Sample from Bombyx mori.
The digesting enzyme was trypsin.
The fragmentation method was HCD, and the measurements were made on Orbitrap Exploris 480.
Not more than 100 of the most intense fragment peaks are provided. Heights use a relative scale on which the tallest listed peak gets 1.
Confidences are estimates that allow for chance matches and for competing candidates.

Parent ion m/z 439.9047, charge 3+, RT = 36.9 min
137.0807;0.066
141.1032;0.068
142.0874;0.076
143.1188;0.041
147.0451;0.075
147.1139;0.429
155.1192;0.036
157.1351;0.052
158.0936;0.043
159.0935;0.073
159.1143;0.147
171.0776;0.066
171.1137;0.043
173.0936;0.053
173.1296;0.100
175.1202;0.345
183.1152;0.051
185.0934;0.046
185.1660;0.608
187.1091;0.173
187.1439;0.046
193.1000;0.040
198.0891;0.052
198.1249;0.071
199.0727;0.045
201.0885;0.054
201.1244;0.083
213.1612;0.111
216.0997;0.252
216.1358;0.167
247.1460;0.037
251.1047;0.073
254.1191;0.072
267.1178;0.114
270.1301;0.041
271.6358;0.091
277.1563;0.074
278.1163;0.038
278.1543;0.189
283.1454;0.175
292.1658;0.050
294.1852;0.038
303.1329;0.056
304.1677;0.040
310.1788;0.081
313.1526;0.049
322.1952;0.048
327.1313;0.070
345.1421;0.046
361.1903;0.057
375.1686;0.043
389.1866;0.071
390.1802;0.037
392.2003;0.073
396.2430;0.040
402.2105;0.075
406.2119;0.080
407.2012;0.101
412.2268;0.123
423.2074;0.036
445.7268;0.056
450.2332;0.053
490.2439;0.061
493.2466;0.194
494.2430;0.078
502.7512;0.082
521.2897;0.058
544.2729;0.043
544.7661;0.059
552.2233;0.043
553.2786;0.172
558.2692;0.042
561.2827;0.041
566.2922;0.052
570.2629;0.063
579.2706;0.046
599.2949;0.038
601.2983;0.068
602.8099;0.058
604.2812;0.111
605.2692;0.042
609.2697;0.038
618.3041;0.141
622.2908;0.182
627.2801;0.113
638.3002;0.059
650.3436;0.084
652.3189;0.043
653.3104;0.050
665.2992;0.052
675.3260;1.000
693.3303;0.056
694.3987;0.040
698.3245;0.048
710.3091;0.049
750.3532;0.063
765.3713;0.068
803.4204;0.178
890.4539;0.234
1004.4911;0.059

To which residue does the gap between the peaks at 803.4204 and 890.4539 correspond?
Measured gap 87.0335 versus residue mass 87.0320: a match to serine (S).

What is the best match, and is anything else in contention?
IVTNSKGGAWER [firm]

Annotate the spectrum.
- 675.3260: y6
- 185.1660: a2
- 175.1202: y1
- 890.4539: y8
- 803.4204: y7
- 553.2786: y10^2
- 618.3041: y5
- 213.1612: b2
- 502.7512: y9^2
- 494.2430: y9-17^2
- 402.2105: y7^2
- 159.0935: immonium W
- 490.2439: y3
- 544.7661: y10-17^2
- 1004.4911: y9
- 602.8099: y11^2
- 445.7268: y8^2
- 303.1329: internal TNS
- 322.1952: b6^2
- 544.2729: y10-18^2
- 158.0936: y1-17
- 561.2827: y4
- 304.1677: y2